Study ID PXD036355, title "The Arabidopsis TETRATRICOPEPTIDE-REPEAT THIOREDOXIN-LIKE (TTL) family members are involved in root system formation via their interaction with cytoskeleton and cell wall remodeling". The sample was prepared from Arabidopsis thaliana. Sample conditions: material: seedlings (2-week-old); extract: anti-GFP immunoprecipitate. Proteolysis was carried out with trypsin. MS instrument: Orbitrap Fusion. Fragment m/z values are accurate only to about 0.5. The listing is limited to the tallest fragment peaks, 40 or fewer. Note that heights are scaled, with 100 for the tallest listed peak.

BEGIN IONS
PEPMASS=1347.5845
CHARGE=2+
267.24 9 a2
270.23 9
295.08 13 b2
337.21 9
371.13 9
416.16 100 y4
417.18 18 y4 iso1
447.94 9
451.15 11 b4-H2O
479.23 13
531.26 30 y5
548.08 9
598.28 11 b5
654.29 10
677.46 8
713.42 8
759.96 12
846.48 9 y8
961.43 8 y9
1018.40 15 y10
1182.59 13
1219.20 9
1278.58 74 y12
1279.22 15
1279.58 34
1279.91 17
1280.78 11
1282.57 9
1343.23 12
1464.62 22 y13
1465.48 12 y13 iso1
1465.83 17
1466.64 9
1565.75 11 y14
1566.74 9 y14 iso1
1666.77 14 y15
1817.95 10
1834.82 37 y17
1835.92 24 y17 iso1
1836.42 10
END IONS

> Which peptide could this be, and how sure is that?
{"FFSSEFDPATTWPYGDSIDDPSGR": 0.99}

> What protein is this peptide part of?
GDSL esterase/lipase At3g14220 (At3g14220, Q9LJP2), residues 48 to 71 (shared; other genes: 3).

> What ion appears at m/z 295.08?
Peak m/z 295.08 -> b2: the first 2 residues (FF), charge 1+.

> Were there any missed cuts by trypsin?
No, none.